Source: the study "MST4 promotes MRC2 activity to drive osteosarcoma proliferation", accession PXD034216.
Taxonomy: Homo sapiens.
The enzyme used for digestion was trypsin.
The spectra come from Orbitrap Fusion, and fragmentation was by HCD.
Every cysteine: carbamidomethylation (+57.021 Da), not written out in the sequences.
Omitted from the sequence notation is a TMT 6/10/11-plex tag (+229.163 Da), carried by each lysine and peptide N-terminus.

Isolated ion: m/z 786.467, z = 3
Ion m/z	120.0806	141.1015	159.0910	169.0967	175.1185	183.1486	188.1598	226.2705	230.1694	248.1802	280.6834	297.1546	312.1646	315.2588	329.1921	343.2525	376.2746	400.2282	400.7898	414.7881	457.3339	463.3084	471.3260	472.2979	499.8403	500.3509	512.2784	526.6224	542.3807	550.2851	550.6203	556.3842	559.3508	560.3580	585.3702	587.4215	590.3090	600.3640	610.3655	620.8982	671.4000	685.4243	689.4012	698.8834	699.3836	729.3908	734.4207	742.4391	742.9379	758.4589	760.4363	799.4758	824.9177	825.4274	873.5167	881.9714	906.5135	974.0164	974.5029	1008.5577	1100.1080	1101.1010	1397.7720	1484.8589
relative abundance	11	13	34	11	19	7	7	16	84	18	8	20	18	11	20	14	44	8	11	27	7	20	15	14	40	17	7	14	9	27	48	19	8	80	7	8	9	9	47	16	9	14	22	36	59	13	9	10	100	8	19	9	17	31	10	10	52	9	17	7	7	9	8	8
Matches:
* KLQLGIEEDLAEPSK | 0.99
Formula: C97[13C]12H184N21[15N]3O32
Monoisotopic mass: 2356.3822 Da
Intensity explained: 43%
Source protein: Ubiquitin carboxyl-terminal hydrolase 48 (USP48, Q86UV5)
Residues: 381-395
Neutral mass: 2356.379 Da
Fragment annotation: 230.1694 [intact tag], 280.6834 [y3++], 376.2746 [y1], 414.7881 [b3++], 463.3084 [y2], 471.3260 [b4++], 499.8403 [b5++], 556.3842 [b6++], 560.3580 [y3], 587.4215 [b1], 620.8982 [b7++], 671.4000 [y4-H2O], 685.4243 [b8++], 689.4012 [y4], 734.4207 [b9-NH3++], 742.9379 [b9++], 760.4363 [y5], 799.4758 [b10++], 873.5167 [y6], 1484.8589 [b9]